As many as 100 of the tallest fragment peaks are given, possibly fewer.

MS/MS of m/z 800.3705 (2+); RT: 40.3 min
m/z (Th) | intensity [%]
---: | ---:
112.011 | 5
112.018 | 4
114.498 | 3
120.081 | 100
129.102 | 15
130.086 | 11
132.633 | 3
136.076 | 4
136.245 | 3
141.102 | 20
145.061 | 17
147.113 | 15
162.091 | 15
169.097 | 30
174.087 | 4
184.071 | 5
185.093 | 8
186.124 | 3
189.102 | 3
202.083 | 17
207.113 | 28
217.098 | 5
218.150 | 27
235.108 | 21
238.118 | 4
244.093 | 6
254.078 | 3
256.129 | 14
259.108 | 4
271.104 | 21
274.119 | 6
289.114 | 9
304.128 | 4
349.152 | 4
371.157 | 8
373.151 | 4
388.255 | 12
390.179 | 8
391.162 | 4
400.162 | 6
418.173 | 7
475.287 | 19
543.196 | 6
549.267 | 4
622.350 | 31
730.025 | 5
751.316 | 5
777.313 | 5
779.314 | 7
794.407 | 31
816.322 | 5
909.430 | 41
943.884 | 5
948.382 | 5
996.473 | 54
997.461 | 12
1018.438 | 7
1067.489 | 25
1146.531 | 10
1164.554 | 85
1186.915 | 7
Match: FSGGSPASN(+0.98)GDFSGIAK
Confidence: very strong, 99%
Modified residues: deamidation on N9; Calculated monoisotopic mass: 1598.7213 Da; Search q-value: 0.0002; Protein: TldD/PmbA (TPE_2188, S5ZPV5); Precursor neutral mass: 1598.726 Da; Order taken from the database: F1-S2, P6-S8, G10-D11, G14-I15
Ion assignments: Imm-F (120.081), y(1)-H2O (129.102), y(1)-NH3 (130.086), internal PA-CO (141.102), internal SG (145.061), y(1) (147.113), internal PA (169.097), internal SGG-H2O (184.071), internal SP (185.093), internal SGG (202.083), a(2) (207.113), b(2)-H2O (217.098), y(2) (218.150), b(2) (235.108), internal SPA-H2O (238.118), internal SPA (256.129), b(3)-H2O (274.119), internal SGGS (289.114), b(4) (349.152), internal PASN(+0.98) (371.157), y(4) (388.255), b(5)-H2O (418.173), y(5) (475.287), y(6) (622.350), y(8) (794.407), y(9) (909.430), y(12) (1164.554)

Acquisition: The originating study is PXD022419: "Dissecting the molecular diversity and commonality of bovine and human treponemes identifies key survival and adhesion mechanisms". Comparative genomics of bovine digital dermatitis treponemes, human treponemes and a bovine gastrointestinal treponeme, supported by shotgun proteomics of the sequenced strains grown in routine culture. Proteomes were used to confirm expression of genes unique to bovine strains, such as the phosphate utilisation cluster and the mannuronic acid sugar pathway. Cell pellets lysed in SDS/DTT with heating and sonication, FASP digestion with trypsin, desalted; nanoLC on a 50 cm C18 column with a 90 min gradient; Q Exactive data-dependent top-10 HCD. Sample conditions: organism: Treponema pedis; material: cell pellet. The peptides come from proteins digested with trypsin. Recorded on Q Exactive.